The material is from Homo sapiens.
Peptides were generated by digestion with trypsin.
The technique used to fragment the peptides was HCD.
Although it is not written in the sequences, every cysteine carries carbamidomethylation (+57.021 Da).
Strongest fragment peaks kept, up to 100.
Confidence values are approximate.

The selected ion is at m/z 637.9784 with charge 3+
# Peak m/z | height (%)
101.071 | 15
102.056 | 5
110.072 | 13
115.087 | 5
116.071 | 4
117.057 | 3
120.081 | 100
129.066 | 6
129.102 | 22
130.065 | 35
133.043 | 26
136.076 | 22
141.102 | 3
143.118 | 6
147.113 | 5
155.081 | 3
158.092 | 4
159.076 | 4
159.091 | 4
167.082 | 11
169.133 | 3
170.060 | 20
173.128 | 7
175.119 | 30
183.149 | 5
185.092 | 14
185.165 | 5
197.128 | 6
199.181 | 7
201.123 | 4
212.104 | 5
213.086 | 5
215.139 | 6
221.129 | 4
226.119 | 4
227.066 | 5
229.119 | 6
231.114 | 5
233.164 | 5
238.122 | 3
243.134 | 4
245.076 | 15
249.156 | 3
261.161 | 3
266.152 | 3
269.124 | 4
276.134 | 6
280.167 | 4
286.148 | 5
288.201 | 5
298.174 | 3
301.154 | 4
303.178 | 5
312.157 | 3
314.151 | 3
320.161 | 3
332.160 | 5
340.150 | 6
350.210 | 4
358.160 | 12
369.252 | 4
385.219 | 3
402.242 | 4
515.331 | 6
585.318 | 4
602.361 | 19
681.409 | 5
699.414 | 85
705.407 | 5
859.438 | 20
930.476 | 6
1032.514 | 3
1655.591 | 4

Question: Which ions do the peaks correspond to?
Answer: 175.119 is y1 +R; 303.178 is y2 +Q; 402.242 is y3 +V; 515.331 is y4 +L; 602.361 is y5 +S; 699.414 is y6 +P; 350.210 is y6²⁺; 859.438 is y7 +C; 930.476 is y8 +A; 245.076 is b2 +ED; 358.160 is b3 +L; 158.092 is y1-NH3; 286.148 is y2-NH3; 385.219 is y3-NH3; 681.409 is y6-H2O; 227.066 is b2-H2O; 340.150 is b3-H2O; 102.056 is a1; 167.082 is PS-H2O internal; 173.128 is SL-CO internal; 185.092 is PS internal; 201.123 is SL internal; 229.119 is DL internal; 233.164 is LF-CO internal; 261.161 is LF internal; 276.134 is FQ internal; 280.167 is PSL-H2O internal; 298.174 is PSL internal; 320.161 is FTA internal; 101.071 is Q immonium; 120.081 is F immonium; 133.043 is C(cam) immonium

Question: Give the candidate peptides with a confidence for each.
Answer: EDLFQTFTACPSLVQR
Confidence: high, 99%
Next best: n/a